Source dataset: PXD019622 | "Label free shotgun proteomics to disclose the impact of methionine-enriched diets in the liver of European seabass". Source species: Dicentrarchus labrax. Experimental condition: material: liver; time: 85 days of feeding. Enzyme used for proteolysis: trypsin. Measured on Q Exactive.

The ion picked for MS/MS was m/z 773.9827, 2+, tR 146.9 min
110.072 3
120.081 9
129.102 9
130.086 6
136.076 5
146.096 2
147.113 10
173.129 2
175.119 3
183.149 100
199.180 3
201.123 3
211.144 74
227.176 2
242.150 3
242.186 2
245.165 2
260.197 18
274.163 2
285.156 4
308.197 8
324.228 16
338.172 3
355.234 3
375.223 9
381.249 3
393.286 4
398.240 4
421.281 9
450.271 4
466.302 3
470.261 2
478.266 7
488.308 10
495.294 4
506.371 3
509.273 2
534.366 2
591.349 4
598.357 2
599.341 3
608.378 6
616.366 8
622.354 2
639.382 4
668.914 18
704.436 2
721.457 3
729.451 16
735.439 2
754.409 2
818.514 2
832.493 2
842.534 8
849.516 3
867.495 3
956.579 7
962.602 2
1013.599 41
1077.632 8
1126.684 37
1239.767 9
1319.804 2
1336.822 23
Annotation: 183.149 (a2) | 211.144 (b2) | 1013.599 (y9) | 1126.684 (y10) | 1336.822 (y12) | 260.197 (y2) | 668.914 (y12^2) | 729.451 (y6) | 324.228 (LPL internal) | 488.308 (y4) | 147.113 (y1) | 421.281 (b4) | 129.102 (y1-H2O) | 1239.767 (y11) | 375.223 (y3) | 842.534 (y7) | 616.366 (y5) | 308.197 (b3) | 956.579 (y8) | 608.378 (PLLGNL internal) | 130.086 (y1-NH3) | 495.294 (PLLGN internal) | 285.156 (LGN internal) | 398.240 (LLGN internal) | 393.286 (a4) | 506.371 (a5) | 381.249 (PLLG internal) | 242.150 (LQ internal) | 355.234 (LLQ internal) | 199.180 (LL-CO internal) | 599.341 (y5-NH3) | 598.357 (y5-H2O) | 227.176 (LL internal) | 470.261 (LQLD internal) | 818.514 (b8) | 1319.804 (y12-NH3) | 534.366 (b5) | 242.186 (y2-H2O)
First choice: PLPLLGNLLQLDLK
Est. probability: 99%
Modifications: none
Molecular formula: C73H127N17O19
Calculated monoisotopic mass: 1545.9494 Da
Intensity explained: 85%
Bond coverage: 12 of 13
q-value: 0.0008